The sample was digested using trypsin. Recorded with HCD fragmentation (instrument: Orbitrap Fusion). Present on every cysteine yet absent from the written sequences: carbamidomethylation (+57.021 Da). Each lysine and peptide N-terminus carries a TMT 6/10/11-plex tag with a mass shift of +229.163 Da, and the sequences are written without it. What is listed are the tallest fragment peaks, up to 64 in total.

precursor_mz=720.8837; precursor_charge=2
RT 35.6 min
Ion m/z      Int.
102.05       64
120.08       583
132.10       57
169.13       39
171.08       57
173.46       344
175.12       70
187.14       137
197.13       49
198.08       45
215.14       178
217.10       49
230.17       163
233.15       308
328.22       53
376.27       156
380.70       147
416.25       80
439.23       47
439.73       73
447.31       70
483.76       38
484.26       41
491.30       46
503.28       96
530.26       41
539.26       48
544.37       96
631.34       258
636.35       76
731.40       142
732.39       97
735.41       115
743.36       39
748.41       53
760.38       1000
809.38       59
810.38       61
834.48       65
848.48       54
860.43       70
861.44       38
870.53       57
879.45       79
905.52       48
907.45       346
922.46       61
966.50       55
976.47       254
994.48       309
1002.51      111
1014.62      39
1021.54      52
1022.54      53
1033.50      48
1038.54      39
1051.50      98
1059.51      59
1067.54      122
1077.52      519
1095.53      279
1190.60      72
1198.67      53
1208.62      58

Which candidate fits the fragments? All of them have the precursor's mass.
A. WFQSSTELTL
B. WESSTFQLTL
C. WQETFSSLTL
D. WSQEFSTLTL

The answer is WSQEFSTLTL, option D. Count the b and y ions that match: 6 for A, 5 for B, 5 for C and 10 for D.

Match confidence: very strong
Assignments: y1 (132.10), y2 (233.15), b1 (416.25), b2 (503.28), b3 (631.34), b4 (760.38), b5 (907.45), b6 (994.48), b7 (1095.53), b8 (1208.62), y2-H2O (215.14), y3-H2O (328.22), b4-NH3 (743.36), b6-H2O (976.47), b7-H2O (1077.52), b8-H2O (1190.60), a4 (732.39), a5 (879.45), a7 (1067.54), Imm-E (102.05), Imm-F (120.08), cleaved tag (230.17)